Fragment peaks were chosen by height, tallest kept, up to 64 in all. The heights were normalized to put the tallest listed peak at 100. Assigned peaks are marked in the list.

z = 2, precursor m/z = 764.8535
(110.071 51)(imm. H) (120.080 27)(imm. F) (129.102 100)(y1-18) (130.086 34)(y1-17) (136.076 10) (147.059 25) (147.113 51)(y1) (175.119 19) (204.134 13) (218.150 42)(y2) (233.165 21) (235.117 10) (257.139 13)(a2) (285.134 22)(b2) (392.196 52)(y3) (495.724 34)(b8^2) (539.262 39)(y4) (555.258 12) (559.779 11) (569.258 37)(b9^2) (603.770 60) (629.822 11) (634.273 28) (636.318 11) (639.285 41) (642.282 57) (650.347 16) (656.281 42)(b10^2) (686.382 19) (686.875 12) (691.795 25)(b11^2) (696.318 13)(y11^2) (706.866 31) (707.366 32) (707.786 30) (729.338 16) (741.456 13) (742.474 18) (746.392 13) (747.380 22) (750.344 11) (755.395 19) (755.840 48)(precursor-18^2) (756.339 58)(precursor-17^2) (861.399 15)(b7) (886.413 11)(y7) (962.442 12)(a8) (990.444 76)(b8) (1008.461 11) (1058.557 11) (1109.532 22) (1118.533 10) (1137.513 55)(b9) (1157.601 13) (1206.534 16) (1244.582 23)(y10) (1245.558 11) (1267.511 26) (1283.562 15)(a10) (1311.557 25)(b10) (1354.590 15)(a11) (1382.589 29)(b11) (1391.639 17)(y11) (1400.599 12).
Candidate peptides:
* HFSRDFAEFC[Propionamide]AK 90%
Calculated mass: 1527.6929 Da; Explained intensity: 58%; Backbone bonds with an ion: 8 of 11; Observed mass: 1527.692 Da

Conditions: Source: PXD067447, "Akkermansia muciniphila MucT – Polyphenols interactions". The sample was obtained from Akkermansia muciniphila ATCC BAA-835. Conditions of this sample: strain: MucT (ATCC BAA-835); material: cells; medium: basal medium; treatment: vehicle control; time: 21 h. Proteolysis was carried out with trypsin. Instrument: Orbitrap Exploris 480; fragmentation: HCD.